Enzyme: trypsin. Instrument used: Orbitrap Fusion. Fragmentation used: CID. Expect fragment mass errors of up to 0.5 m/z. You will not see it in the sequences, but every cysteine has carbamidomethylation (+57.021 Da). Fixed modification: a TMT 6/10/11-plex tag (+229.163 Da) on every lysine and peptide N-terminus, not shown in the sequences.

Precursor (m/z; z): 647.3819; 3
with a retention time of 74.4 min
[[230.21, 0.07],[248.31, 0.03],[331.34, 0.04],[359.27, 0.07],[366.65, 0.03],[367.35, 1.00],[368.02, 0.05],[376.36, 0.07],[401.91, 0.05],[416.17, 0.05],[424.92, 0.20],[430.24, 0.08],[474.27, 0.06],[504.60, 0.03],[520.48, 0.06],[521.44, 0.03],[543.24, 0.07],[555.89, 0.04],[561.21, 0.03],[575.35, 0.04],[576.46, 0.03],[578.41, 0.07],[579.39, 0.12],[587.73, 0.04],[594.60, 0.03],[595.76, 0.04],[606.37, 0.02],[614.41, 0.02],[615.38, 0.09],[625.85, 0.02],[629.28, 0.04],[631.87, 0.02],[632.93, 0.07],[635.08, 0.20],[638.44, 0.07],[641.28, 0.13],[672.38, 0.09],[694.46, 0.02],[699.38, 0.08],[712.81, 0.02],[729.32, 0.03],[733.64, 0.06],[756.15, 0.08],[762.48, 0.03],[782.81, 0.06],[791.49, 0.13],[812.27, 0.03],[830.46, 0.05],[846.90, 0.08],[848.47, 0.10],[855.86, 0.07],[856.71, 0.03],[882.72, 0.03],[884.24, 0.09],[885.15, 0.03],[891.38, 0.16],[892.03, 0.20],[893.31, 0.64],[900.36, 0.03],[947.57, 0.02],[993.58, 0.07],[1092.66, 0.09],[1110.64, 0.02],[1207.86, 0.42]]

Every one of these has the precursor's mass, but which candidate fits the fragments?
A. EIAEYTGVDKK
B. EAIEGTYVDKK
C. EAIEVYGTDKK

B, sequence EAIEGTYVDKK. Matched b and y ions stand at 17 for A, 24 for B and 16 for C.

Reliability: 0.99
Fragment assignments: [(367.35, "y2^2"), (376.36, "y1"), (424.92, "y3^2"), (430.24, "b2"), (543.24, "b3"), (555.89, "y5^2"), (606.37, "y6^2"), (635.08, "y7^2"), (641.28, "prec-H2O^3"), (672.38, "b4"), (699.38, "y8^2"), (729.32, "b5"), (733.64, "y2"), (756.15, "y9^2"), (791.49, "y10^2"), (848.47, "y3"), (947.57, "y4"), (993.58, "b7"), (1092.66, "b8"), (1110.64, "y5"), (1207.86, "b9")]